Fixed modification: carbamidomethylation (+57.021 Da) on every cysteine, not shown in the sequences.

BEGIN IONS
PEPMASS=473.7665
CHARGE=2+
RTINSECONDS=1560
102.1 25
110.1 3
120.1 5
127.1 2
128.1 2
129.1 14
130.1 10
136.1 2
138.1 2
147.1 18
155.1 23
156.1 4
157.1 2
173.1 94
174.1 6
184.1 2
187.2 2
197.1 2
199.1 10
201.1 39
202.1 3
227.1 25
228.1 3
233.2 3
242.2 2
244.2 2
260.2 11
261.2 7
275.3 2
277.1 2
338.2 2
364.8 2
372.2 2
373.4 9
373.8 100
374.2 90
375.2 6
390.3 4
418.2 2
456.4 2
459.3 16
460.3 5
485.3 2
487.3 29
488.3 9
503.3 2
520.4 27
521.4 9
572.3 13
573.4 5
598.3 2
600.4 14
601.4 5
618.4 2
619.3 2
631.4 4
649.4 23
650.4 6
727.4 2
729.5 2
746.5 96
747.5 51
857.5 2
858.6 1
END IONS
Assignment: AEPEFLLK [almost certain]
Precursor error: +1.4 ppm
Matched intensity: 58%
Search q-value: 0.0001
Protein's organism: Nitrosopumilus maritimus
Order not fixed by the main ion series: A1-E2
Peaks accounted for: 147.1 (y(1)), 260.2 (y(2)), 373.4 (y(3)), 520.4 (y(4)), 649.4 (y(5)), 746.5 (y(6)), 373.8 (y(6) 2+), 201.1 (b(2)), 129.1 (y(1)-H2O), 631.4 (y(5)-H2O), 173.1 (a(2)), 120.1 (F immonium), 521.4 (y(4) isotope), 650.4 (y(5) isotope), 747.5 (y(6) isotope)

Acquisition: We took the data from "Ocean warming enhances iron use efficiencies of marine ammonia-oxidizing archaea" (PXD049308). Material from Nitrosopumilus maritimus SCM1 was analysed. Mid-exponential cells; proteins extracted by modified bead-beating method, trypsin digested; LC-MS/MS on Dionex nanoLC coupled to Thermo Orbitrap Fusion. Sample details: strain: SCM1; material: whole cells; medium: trace metal clean medium with 1 mM ammonia. Digest: trypsin. Mass spectrometer used: Orbitrap Fusion. The fragment scans are low resolution (about ±0.5 m/z).